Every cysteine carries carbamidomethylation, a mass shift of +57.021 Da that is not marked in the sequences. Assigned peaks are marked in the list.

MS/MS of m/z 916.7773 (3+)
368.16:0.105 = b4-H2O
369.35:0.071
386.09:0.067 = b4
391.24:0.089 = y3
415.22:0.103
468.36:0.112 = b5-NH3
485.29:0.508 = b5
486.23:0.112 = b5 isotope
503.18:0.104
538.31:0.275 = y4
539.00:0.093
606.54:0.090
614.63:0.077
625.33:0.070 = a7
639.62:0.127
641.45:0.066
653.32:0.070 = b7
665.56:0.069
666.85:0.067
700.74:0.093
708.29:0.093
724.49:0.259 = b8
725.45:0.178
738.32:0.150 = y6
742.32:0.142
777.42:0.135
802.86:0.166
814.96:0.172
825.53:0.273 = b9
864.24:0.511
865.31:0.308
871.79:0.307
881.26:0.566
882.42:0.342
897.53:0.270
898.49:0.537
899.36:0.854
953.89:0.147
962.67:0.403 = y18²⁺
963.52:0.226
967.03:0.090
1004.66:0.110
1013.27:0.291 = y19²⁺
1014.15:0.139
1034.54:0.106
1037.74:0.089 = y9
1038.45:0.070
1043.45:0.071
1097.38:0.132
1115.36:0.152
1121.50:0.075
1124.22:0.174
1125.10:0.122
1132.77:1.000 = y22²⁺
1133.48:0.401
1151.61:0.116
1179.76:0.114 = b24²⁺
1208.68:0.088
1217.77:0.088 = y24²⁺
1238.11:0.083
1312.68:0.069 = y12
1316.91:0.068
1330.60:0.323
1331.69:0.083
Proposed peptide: NVTAVPAATPANTNNSTSNANTVFSER, 99%
Molecular formula: C113H182N36O44; Error: -0.4 ppm; Explained intensity: 33%; Bonds covered: 11 of 26; Organism: Saccharomyces cerevisiae; Precursor neutral mass: 2747.310 Da; Order not shown by the fragments: N1-T3, P6-A7, P10-N15, S16-S18, N19-N21, T22-V23, S25-R27

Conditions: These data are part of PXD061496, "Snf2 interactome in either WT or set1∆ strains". Organism of origin: Saccharomyces cerevisiae. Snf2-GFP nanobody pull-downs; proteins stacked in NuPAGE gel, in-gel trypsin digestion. The sample: material: Snf2-GFP affinity purification; extract: GFP nanobody pull-down, in-gel trypsin digest. The digestion used trypsin. Recorded on Orbitrap Fusion. The fragment scans are low resolution (about ±0.5 m/z).